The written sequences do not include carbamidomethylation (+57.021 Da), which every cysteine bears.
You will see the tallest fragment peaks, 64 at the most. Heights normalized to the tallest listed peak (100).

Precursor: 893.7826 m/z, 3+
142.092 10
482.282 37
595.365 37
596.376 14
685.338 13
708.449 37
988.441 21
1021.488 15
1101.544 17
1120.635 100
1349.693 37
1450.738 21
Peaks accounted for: y4 = 482.282, y5 = 595.365, y6 = 708.449, y9 = 1120.635, y12 = 1349.693, y13 = 1450.738, b10 = 1101.544, b13-18^2 = 685.338
Sequence: LVGSHM[Oxidation]AEFLQTGGDPEWLLGLHR, probability 0.85
Monoisotopic mass: 2678.3275 Da | Cleavages seen: 7 of 23 | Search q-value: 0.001 | Taxon: Homo sapiens | Precursor neutral mass: 2678.326 Da | Peptide ends: one end was not made by the enzyme | Residues whose order the peaks leave open: L1-L10, G13-D15, P16-W18, G21-R24

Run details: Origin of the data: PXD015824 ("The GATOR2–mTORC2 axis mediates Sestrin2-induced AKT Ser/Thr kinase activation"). Material from Homo sapiens was analysed. Digestion was done with trypsin. MS instrument: Orbitrap Fusion | fragmentation: HCD.